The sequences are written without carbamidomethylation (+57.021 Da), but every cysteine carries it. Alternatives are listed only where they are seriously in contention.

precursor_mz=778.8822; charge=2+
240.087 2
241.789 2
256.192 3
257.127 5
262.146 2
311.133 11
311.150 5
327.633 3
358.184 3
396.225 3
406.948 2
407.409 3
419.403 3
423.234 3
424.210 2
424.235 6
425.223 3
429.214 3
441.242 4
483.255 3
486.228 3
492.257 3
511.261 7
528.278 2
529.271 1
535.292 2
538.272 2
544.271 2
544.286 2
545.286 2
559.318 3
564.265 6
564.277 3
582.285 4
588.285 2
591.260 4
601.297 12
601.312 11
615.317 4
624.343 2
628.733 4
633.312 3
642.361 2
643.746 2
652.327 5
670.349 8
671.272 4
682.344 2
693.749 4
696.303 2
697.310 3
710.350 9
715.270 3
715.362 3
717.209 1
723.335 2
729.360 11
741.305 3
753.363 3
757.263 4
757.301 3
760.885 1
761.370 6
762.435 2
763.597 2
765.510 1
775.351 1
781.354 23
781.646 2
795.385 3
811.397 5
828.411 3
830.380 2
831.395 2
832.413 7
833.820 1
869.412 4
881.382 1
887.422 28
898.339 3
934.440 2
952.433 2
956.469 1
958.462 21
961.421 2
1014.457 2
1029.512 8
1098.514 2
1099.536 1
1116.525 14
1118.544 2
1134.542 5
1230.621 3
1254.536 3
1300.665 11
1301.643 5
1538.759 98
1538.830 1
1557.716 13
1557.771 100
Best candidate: QQALSAAGTQGPANSR
Probability: 0.90
Other possibilities: n/a
Formula: C62H105N23O24
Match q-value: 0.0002
Taxon: Mus musculus
Precursor neutral mass: 1555.750 Da
Peak annotations: {"257.13": "b2", "262.15": "y2", "311.13": "b3-17", "358.18": "y3-18", "423.23": "b4-18", "424.21": "b4-17", "429.21": "y4-18", "441.24": "b4", "511.26": "b5-17", "528.28": "b5", "544.29": "y5", "582.29": "b6-17", "601.31": "y6", "615.32": "y13^2+", "652.33": "b7-18", "670.35": "b7", "710.35": "b8-17", "729.36": "y7", "811.40": "b9-17", "828.41": "b9", "869.41": "y9-18", "887.42": "y9", "956.47": "b10", "958.46": "y10", "1029.51": "y11", "1098.51": "y12-18", "1116.53": "y12", "1300.67": "y14"}

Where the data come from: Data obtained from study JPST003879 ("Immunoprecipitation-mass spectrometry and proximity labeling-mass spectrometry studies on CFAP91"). Biological source: Mus musculus. Recorded for this sample: method: nanoLC-MS/MS, timsTOF Pro. Protein cleavage by trypsin.